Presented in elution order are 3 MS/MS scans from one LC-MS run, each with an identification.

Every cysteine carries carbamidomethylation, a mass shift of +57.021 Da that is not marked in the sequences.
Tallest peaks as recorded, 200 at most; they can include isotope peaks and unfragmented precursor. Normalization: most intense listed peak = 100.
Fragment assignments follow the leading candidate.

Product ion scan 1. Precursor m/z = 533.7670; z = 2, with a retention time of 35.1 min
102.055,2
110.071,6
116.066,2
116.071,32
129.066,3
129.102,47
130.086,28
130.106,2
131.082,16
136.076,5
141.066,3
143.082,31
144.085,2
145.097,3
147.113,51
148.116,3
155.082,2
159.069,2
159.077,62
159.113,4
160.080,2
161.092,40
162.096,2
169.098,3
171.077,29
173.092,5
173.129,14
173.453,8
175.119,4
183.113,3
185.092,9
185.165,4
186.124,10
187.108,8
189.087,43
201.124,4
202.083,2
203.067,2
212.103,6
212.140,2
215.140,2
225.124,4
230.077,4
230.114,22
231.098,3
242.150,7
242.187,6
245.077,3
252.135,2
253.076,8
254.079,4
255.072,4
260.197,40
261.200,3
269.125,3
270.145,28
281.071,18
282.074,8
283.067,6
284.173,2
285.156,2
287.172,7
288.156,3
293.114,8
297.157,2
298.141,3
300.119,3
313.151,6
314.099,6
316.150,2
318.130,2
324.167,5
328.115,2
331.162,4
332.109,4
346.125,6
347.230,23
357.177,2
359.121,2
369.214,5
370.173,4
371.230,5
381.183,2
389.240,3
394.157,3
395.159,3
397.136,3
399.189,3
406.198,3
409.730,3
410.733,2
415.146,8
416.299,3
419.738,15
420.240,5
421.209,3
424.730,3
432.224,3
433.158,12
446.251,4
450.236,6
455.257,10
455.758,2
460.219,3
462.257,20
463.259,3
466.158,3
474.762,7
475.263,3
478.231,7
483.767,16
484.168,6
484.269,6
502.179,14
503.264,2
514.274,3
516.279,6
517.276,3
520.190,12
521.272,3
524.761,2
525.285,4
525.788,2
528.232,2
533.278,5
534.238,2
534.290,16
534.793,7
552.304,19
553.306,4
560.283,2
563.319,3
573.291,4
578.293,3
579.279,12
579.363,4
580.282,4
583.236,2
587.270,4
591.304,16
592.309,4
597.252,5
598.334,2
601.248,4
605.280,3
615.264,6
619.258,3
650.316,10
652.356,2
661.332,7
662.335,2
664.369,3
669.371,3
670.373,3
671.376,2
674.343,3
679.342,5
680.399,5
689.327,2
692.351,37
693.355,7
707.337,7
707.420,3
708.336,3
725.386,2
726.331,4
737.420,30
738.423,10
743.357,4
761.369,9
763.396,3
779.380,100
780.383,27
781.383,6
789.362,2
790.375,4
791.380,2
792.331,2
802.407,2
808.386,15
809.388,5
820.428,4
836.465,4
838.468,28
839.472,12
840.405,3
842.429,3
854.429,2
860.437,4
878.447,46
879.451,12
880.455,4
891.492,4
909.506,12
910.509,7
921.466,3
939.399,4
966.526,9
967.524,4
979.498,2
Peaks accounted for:
102.055	Imm-E
129.102	y1-H2O
130.086	y1-NH3
130.106	y1-H2O iso1
147.113	y1
148.116	y1 iso1
159.113	VS-CO internal
161.092	a2
162.096	a2 iso1
169.098	VS-H2O internal
171.077	b2-H2O
173.129	TV-CO internal
183.113	TV-H2O internal
187.108	VS internal
189.087	b2
201.124	TV internal
203.067	DS internal
231.098	TE internal
242.187	y2-H2O
245.077	ED internal
260.197	y2
261.200	y2 iso1
270.145	b3-H2O
288.156	b3
298.141	DSI-H2O internal
300.119	STE-H2O internal
314.099	EDS-H2O internal
316.150	DSI internal
318.130	STE internal
328.115	TED-H2O internal
332.109	EDS internal
346.125	TED internal
347.230	y3
357.177	b4-H2O
433.158	STED internal
462.257	y4
463.259	y4 iso1
524.761	parent-H2O²⁺
573.291	y5-H2O
587.270	b6-H2O
591.304	y5
592.309	y5 iso1
605.280	b6
674.343	y6-H2O
692.351	y6
693.355	y6 iso1
761.369	y7-H2O
779.380	y7
780.383	y7 iso1
781.383	y7 iso2
860.437	y8-H2O
878.447	y8
879.451	y8 iso1
880.455	y8 iso2
979.498	y9
Candidates, best first:
* STVSTEDSIK	99%
Calculated mass: 1065.5190 Da
Error: +0.4 ppm
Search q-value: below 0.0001
Order taken from the database: none
Likely interfering peptide: TGATGKYEIK (2+), giving b2 159.077, b3 230.114, b4 331.162, y3 389.240, b6 516.279, y4 552.304, b7 679.342, y5 680.399, y6 737.420, b8 808.386, y7 838.468, y8 909.506, b9 921.466, y9 966.526

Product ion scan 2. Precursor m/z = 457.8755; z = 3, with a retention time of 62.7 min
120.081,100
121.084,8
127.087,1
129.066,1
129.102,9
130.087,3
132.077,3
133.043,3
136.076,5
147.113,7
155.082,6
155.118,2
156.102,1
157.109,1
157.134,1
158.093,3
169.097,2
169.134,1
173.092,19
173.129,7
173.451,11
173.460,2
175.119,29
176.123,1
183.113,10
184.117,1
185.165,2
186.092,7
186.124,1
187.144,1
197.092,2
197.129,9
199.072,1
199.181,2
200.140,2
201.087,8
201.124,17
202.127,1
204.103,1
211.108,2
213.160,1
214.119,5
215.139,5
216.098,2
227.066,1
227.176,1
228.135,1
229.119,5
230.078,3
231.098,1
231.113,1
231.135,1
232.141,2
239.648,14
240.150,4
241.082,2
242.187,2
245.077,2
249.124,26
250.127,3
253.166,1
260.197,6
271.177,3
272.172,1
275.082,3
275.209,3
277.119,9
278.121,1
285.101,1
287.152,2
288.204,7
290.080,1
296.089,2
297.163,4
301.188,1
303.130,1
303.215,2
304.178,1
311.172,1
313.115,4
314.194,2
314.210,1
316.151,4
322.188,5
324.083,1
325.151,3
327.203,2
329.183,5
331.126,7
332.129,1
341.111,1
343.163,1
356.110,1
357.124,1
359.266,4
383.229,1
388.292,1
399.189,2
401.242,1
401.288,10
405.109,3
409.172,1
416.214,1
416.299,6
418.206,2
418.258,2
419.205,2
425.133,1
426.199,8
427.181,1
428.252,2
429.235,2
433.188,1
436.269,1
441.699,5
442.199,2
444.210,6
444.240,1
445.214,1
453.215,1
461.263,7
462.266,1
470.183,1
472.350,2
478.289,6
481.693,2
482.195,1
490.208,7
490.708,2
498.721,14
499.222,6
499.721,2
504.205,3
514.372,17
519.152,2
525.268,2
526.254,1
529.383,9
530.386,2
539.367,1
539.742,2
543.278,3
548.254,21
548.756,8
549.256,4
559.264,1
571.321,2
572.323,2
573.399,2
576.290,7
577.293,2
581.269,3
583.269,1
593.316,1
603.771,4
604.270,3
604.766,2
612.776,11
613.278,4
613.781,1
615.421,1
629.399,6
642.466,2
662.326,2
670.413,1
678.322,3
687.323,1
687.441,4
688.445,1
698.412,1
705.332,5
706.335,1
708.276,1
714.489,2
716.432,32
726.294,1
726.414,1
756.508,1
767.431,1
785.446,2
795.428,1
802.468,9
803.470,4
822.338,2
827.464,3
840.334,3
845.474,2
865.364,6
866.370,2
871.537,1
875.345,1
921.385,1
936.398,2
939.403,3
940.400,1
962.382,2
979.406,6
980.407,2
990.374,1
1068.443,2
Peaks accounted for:
120.081	Imm-F
121.084	Imm-F iso1
133.043	Imm-C(cam)
157.109	y1-H2O
158.093	y1-NH3
175.119	y1
176.123	y1 iso1
186.124	VN-CO internal
214.119	VN internal
227.066	ED-H2O internal
231.135	y3-NH3²⁺
239.648	y3²⁺
240.150	y3²⁺ iso1
245.077	ED internal
249.124	a2
250.127	a2 iso1
275.082	NC internal
277.119	b2
278.121	b2 iso1
290.080	CE internal
297.163	y4²⁺
304.178	FR internal
314.194	y2-NH3
405.109	CED internal
419.205	DFR internal
433.188	y6-NH3²⁺
441.699	y6²⁺
442.199	y6²⁺ iso1
461.263	y3-NH3
462.266	y3-NH3 iso1
478.289	y3
490.208	y7-NH3²⁺
490.708	y7-NH3²⁺ iso1
498.721	y7²⁺
499.222	y7²⁺ iso1
499.721	y7²⁺ iso2
519.152	NCED internal
539.742	y8-NH3²⁺
548.254	y8²⁺
548.756	y8²⁺ iso1
549.256	y8²⁺ iso2
576.290	y4-NH3
577.293	y4-NH3 iso1
593.316	y4
603.771	y9-H2O²⁺
604.270	y9-H2O²⁺ iso1
604.766	y9-H2O²⁺ iso2
612.776	y9²⁺
613.278	y9²⁺ iso1
613.781	y9²⁺ iso2
705.332	y5-NH3
706.335	y5-NH3 iso1
865.364	y6-NH3
866.370	y6-NH3 iso1
979.406	y7-NH3
980.407	y7-NH3 iso1
Candidates, best first:
* FEVNCEDFRR	99%
Calculated mass: 1370.6037 Da
Error: +0.7 ppm
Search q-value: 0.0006
Order taken from the database: C5-E6, F8-R9
Likely interfering peptide: IDNTLVLK (2+), giving y1 147.113, b2 229.119, y2 260.197, b3 343.163, y3 359.266, b4 444.210, y4 472.350, y5 573.399, y6 687.441, y7 802.468

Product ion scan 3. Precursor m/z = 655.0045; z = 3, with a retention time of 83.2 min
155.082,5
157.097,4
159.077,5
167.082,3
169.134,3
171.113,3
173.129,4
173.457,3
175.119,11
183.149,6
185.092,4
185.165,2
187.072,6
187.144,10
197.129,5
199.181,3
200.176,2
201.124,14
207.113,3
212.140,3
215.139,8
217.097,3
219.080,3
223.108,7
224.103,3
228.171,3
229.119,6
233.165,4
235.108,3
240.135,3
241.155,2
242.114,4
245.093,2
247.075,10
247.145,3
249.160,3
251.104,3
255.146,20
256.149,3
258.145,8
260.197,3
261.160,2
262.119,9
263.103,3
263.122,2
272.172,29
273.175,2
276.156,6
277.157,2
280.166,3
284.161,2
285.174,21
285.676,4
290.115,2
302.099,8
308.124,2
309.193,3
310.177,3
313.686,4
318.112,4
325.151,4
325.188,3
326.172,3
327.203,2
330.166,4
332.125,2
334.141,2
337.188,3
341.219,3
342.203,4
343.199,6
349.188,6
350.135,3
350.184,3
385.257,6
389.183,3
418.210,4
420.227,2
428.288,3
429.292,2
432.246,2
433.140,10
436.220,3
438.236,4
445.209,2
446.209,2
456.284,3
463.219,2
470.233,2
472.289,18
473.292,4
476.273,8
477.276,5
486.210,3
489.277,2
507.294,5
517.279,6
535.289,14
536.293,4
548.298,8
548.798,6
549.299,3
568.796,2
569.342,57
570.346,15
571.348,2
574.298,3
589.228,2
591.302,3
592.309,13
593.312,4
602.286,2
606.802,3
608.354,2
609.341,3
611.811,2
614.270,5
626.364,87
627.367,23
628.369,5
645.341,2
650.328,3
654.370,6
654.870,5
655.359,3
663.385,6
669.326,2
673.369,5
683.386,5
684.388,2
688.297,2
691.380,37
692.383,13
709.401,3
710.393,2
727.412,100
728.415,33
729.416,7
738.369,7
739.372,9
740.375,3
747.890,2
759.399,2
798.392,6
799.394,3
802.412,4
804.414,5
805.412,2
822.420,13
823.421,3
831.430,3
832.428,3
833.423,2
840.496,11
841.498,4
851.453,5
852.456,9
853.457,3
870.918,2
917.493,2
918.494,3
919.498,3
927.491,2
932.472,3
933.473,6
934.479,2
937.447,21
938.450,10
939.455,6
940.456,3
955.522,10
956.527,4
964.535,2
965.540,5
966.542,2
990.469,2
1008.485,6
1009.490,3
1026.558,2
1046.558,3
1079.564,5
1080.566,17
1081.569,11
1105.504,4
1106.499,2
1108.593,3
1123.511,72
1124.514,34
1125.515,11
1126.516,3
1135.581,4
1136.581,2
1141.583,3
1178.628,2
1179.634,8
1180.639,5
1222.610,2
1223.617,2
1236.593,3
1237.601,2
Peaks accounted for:
155.082	GP internal
157.097	VG internal
159.077	TG internal
167.082	PS-H2O internal
173.129	SI-CO internal
175.119	y1
185.092	PS internal
187.072	DA internal
187.144	IT-CO internal
197.129	IT-H2O internal
201.124	SI internal
215.139	IT internal
219.080	MD-CO internal
223.108	YS-CO internal
224.103	GPS-H2O internal
229.119	DI internal
242.114	GPS internal
247.075	MD internal
251.104	YS internal
255.146	y2-NH3
256.149	y2-NH3 iso1
272.172	y2
273.175	y2 iso1
285.174	y5²⁺
285.676	y5²⁺ iso1
290.115	GYS-H2O internal
302.099	DAD internal
308.124	GYS internal
313.686	y6²⁺
318.112	MDA internal
330.166	DIT internal
337.188	b7-H2O²⁺
349.188	b3
385.257	y3
418.210	b4-H2O
433.140	MDAD internal
436.220	b4
472.289	y4
473.292	y4 iso1
507.294	a5
517.279	b5-H2O
535.289	b5
536.293	b5 iso1
569.342	y5
570.346	y5 iso1
571.348	y5 iso2
574.298	b6-H2O
592.309	b6
593.312	b6 iso1
608.354	y6-H2O
609.341	y6-NH3
626.364	y6
627.367	y6 iso1
628.369	y6 iso2
663.385	a7
669.326	b13²⁺
673.369	b7-H2O
691.380	b7
692.383	b7 iso1
709.401	y7-H2O
727.412	y7
728.415	y7 iso1
729.416	y7 iso2
804.414	b8-H2O
805.412	b8-H2O iso1
822.420	b8
823.421	b8 iso1
840.496	y8
841.498	y8 iso1
937.447	b9
938.450	b9 iso1
939.455	b9 iso2
940.456	b9 iso3
955.522	y9
956.527	y9 iso1
990.469	b10-H2O
1008.485	b10
1009.490	b10 iso1
1026.558	y10
1105.504	b11-H2O
1106.499	b11-H2O iso1
1123.511	b11
1124.514	b11 iso1
1125.515	b11 iso2
1126.516	b11 iso3
1141.583	y11
1236.593	b12
1237.601	b12 iso1
Candidates, best first:
* KGYSVGVMDADITGPSIPR	99%
Calculated mass: 1961.9881 Da
Error: +1.8 ppm
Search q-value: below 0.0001
Order taken from the database: K1-Y3
Likely interfering peptide: KVDIIFDSIEK (2+), giving b2 228.171, y2 276.156, b3 343.199, b4 456.284, y4 476.273, y5 591.302, y6 738.369, y7 851.453, b8 918.494, y8 964.535, y9 1079.564, y10 1178.628

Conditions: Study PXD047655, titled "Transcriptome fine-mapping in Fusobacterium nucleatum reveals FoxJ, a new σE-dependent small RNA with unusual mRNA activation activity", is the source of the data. Sample source (organism): Fusobacterium nucleatum subsp. nucleatum ATCC 23726. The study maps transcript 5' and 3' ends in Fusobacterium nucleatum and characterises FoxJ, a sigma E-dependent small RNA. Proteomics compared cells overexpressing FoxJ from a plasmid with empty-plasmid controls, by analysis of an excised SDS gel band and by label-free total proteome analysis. The sample: strain: ATCC 23726; material: cells; genome: NZ_CP028109.1. Digestion: trypsin. Mass spectrometer: Orbitrap Fusion. Fragmentation method: HCD.